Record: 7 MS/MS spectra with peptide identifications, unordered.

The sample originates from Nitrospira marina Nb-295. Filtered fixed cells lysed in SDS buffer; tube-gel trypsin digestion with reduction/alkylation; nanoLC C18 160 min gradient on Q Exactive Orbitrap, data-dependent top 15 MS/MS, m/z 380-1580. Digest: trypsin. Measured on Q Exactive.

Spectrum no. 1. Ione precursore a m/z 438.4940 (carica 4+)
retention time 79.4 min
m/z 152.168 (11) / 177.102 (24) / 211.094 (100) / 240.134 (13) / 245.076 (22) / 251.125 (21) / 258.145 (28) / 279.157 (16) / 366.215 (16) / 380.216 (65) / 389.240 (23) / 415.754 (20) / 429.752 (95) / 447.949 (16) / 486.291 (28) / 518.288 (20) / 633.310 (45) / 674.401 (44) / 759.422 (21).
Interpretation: RRPYSVVLFDEIEK
Probability: 0.90
PTMs: none
Formula: C80H127N21O23
Neutral mass: 1749.947 Da
Explained peaks: 245.076 int(DE); 258.145 y2-H2O; 380.216 b6++; 389.240 y3; 429.752 b7++; 486.291 b8++; 518.288 y4; 633.310 y5; 759.422 b6

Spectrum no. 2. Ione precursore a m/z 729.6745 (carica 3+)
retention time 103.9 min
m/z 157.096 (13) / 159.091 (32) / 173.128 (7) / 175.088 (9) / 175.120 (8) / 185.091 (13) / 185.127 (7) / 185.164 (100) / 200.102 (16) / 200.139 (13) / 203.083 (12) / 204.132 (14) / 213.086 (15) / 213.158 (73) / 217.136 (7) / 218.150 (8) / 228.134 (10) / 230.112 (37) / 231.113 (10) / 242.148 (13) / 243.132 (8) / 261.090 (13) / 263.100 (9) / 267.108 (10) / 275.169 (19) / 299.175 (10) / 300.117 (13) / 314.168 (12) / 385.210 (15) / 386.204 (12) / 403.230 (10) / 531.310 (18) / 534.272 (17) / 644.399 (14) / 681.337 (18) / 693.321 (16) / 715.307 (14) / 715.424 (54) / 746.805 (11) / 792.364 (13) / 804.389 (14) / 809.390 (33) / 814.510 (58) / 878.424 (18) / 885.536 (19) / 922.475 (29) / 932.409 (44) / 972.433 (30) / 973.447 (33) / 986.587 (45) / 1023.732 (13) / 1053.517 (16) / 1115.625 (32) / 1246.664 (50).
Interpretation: VAM[+15.9949]QDATAQMAMLQFMQAGK
Probability: 0.90
PTMs: oxidation on M3
Formula: C91H151N25O29S4
Neutral mass: 2186.002 Da
Explained peaks: 204.132 y2; 275.169 y3; 386.204 y4-NH3; 403.230 y4; 534.272 y5; 681.337 y6; 715.307 b7-H2O; 792.364 y7-NH3; 809.390 y7; 922.475 y8; 932.409 b9; 1053.517 y9

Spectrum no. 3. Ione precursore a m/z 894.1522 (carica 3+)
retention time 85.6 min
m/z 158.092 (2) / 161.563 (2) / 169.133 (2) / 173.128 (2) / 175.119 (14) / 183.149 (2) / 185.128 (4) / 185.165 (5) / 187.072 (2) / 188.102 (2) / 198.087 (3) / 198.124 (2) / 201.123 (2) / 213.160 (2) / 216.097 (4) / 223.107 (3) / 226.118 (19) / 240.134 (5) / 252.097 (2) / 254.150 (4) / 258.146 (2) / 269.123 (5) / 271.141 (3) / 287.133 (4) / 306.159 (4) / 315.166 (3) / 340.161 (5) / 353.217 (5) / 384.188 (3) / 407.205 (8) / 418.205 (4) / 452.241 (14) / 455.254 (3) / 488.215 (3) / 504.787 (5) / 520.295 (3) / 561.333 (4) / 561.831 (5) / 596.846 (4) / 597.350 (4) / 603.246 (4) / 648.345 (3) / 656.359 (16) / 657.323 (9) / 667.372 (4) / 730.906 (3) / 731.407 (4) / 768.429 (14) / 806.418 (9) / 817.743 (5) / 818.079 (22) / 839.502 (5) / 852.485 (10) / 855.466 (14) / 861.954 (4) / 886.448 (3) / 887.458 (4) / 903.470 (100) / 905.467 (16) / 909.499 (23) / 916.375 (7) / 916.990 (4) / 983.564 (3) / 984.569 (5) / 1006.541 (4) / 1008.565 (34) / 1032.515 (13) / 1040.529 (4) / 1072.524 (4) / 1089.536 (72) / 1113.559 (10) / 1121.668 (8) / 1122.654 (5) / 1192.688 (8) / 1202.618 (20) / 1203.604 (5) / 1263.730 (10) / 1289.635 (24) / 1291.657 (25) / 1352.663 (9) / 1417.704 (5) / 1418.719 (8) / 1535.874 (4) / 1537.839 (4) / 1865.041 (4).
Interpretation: LVEKGEPVGVIAAQSIGEPGTQLTMR
Probability: 0.99
PTMs: none
Formula: C116H198N32O38S
Neutral mass: 2679.435 Da
Explained peaks: 158.092 y1-NH3; 173.128 int(SI-CO); 175.119 y1; 185.128 int(IA); 185.165 a2; 187.072 int(GE); 188.102 int(QS-CO); 198.087 int(QS-H2O); 201.123 int(SI); 213.160 b2; 216.097 int(QS); 240.134 int(EK-H2O); 254.150 int(PVG); 258.146 int(EK); 269.123 int(AQS-H2O); 271.141 int(AAQ); 287.133 int(AQS); 306.159 y2; 315.166 int(EKG); 353.217 int(PVGV); 384.188 int(PGTQ); 407.205 y3; 452.241 y8++; 455.254 b9++; 504.787 b10++; 520.295 y4; 561.333 b11++; 561.831 b11++ isotope; 596.846 b12++; 597.350 b12++ isotope; 648.345 y5; 656.359 b6; 730.906 b15-H2O++; 731.407 b15-NH3++; 806.418 y7; 852.485 b8; 886.448 y8-NH3; 903.470 y8; 909.499 b9; 1008.565 b10; 1032.515 y9; 1072.524 y10-NH3; 1089.536 y10; 1121.668 b11; 1192.688 b12; 1202.618 y11; 1263.730 b13; 1289.635 y12; 1417.704 y13

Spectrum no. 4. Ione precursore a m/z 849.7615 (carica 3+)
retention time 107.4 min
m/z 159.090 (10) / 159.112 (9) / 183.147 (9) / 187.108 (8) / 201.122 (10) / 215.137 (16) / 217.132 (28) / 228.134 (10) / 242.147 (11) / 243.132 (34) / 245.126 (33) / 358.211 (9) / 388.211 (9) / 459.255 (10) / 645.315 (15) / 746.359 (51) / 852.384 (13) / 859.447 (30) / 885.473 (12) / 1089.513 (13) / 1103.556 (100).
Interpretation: IELSSSQETEINLPFITADASGPK
Probability: 0.90
PTMs: none
Formula: C111H179N27O41
Neutral mass: 2546.263 Da
Explained peaks: 201.122 int(LS); 215.137 a2; 217.132 int(PF-CO); 228.134 int(IN); 243.132 b2; 245.126 int(PF); 358.211 int(LPF); 388.211 y4; 459.255 y5; 645.315 y7; 746.359 y8; 859.447 y9; 1103.556 y11

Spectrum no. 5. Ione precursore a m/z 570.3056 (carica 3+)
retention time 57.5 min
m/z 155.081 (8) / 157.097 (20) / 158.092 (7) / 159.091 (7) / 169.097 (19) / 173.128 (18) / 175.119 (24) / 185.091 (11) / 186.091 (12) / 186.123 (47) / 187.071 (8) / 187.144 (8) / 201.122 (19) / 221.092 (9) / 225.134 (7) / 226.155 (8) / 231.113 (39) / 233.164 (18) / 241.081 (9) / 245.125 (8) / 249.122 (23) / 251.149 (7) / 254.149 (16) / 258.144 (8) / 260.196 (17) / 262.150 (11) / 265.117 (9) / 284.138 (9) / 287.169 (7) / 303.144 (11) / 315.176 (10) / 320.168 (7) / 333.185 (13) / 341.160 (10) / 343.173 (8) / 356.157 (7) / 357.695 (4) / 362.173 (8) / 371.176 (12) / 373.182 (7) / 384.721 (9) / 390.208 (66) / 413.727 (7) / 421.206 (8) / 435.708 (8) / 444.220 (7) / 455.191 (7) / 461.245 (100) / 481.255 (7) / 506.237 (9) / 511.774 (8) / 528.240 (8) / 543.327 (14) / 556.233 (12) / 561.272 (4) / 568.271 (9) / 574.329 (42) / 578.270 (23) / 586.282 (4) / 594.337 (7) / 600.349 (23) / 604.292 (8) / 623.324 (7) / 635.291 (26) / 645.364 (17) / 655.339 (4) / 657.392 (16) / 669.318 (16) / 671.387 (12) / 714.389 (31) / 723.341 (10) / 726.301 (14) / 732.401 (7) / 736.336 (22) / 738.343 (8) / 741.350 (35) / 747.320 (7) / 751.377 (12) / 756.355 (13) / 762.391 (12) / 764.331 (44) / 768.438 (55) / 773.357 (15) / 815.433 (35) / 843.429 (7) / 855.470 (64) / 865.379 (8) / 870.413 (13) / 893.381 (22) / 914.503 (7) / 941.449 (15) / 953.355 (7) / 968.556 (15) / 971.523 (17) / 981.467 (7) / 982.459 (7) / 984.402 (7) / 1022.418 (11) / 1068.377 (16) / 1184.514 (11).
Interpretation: GKTTTDHISPAGPWLK
Probability: 0.99
PTMs: none
Formula: C77H121N21O23
Neutral mass: 1707.895 Da
Explained peaks: 159.091 imm. W; 169.097 b2-NH3; 186.123 b2; 260.196 y2; 287.169 b3; 341.160 int(GPW); 362.173 b7-H2O++; 371.176 b7++; 384.721 y7++; 455.191 int(TTDH); 543.327 y4; 586.282 b6-H2O; 600.349 y5; 604.292 b6; 671.387 y6; 723.341 b7-H2O; 741.350 b7; 762.391 y14++; 768.438 y7; 855.470 y8; 968.556 y9

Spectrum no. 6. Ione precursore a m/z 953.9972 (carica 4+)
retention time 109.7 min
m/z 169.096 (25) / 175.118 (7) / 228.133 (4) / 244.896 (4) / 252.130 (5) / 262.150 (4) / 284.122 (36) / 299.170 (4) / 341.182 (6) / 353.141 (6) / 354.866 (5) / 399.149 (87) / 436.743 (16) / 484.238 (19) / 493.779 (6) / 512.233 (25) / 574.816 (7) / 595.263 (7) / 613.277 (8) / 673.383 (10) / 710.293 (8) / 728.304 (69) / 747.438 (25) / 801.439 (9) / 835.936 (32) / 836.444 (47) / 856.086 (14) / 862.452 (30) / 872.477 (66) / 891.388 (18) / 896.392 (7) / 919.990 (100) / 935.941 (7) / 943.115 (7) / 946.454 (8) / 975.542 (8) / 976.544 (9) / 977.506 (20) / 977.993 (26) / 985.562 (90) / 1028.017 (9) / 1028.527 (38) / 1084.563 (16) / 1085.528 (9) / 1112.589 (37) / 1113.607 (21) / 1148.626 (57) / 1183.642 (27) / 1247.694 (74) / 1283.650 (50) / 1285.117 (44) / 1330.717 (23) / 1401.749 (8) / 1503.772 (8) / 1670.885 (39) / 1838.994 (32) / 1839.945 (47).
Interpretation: KGSITSVQAIYVPADDLTDPAPATAFAHLDATTVLSR
Probability: 0.99
PTMs: none
Formula: C169H270N44O56
Neutral mass: 3811.960 Da
Explained peaks: 169.096 b2-NH3; 175.118 y1; 228.133 int(VQ); 262.150 y2; 284.122 int(PAD); 299.170 int(VQA); 341.182 int(APAT); 399.149 int(PADD); 436.743 b9++; 512.233 int(PADDL); 574.816 b11++; 613.277 int(PADDLT); 673.383 b7; 747.438 y7; 801.439 b8; 835.936 y16++; 836.444 y16++ isotope; 856.086 y25+++; 862.452 y8; 872.477 b9; 919.990 y18++; 975.542 y9; 976.544 y9 isotope; 977.506 y19++; 985.562 b10; 1028.017 y20++; 1084.563 y21++; 1112.589 y10; 1148.626 b11; 1183.642 y11; 1247.694 b12; 1283.650 y25++; 1330.717 y12; 1401.749 y13; 1670.885 y16; 1838.994 y18

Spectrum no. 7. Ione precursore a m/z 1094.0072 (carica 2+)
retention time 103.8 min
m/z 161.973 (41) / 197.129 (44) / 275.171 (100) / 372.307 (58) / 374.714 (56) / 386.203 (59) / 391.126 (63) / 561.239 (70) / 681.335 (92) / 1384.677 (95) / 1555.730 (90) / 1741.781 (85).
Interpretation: VAM[+15.9949]QDATAQMAMLQFMQAGK
Probability: 0.85
PTMs: oxidation on M3
Formula: C91H151N25O29S4
Neutral mass: 2186.000 Da
Explained peaks: 275.171 y3; 386.203 y4-NH3; 391.126 int(M[+15.9949]QD); 561.239 b5; 681.335 y6; 1555.730 y14; 1741.781 y16